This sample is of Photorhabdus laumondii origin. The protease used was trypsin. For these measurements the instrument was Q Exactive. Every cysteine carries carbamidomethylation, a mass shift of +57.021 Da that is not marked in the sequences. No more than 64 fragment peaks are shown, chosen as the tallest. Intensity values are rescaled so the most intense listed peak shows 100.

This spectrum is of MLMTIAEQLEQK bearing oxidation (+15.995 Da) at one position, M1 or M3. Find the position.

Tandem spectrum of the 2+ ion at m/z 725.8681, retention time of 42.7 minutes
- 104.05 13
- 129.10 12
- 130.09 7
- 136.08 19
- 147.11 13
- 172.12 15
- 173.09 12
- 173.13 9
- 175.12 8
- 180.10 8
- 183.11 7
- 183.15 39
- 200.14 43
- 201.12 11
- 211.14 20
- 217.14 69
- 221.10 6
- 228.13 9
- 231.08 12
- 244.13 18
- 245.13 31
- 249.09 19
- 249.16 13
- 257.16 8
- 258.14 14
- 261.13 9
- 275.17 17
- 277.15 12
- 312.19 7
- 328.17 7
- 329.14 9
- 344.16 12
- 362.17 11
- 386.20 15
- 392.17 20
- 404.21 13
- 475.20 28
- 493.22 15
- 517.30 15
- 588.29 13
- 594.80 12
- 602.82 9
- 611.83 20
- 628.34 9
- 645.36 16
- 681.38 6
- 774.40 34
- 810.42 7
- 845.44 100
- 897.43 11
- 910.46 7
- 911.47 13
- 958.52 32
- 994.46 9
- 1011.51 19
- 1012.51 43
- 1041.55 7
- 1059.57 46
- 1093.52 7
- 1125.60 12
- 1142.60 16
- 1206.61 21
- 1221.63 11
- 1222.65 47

b2 at 245.13 and y10 at 1206.61 can be explained by M3 but not by M1. The answer is M3, corresponding to MLM(+15.99)TIAEQLEQK.

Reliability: very high
Annotated peaks:
104.05	immonium M
129.10	y1-18
130.09	y1-17
147.11	y1
217.14	a2
221.10	int. M(+15.99)T-28
231.08	int. M(+15.99)T-18
245.13	b2
249.09	int. M(+15.99)T
257.16	y2-18
258.14	y2-17
261.13	int. LM(+15.99)
275.17	y2
328.17	b3-64
329.14	int. AEQ
344.16	int. LM(+15.99)T-18
362.17	int. LM(+15.99)T
386.20	y3-18
392.17	b3
404.21	y3
475.20	b4-18
493.22	b4
517.30	y4
588.29	b5-18
594.80	y10-18(2+)
645.36	y5
774.40	y6
845.44	y7
958.52	y8
1041.55	y9-18
1059.57	y9
1142.60	y10-64
1206.61	y10